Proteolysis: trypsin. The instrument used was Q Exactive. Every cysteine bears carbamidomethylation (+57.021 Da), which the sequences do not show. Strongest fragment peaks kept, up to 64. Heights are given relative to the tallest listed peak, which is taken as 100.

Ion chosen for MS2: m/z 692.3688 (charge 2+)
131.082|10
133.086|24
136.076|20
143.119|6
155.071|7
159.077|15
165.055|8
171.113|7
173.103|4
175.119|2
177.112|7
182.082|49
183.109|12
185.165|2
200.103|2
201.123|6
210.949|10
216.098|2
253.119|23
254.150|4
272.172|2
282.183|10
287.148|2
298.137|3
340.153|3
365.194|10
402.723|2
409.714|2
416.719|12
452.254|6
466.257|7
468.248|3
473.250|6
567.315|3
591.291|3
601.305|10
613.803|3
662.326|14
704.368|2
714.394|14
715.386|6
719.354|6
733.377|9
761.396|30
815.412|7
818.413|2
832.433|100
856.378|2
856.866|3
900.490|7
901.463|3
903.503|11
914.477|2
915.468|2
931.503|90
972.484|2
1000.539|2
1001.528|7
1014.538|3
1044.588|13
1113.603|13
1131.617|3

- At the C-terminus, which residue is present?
  Tyrosine, symbol Y.

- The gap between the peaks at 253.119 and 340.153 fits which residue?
  The gap amounts to 87.034; the matching residue is serine (S) at residue mass 87.032.

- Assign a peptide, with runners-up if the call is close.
  LNHPEAVAVLSAY - 99%

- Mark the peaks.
  131.08: int. SA-CO, 136.08: imm(Y), 143.12: int. AV-CO, 159.08: int. SA, 171.11: int. AV, 182.08: y1, 201.12: int. LS, 253.12: y2, 340.15: y3, 365.19: b3, 416.72: b8++, 466.26: b9++, 468.25: int. PEAVA, 567.32: int. PEAVAV, 591.29: b5, 662.33: b6, 761.40: b7, 815.41: b8-NH3, 832.43: b8, 903.50: a9, 914.48: b9-NH3, 931.50: b9, 1001.53: y10-H2O, 1044.59: b10, 1113.60: b11-H2O, 1131.62: b11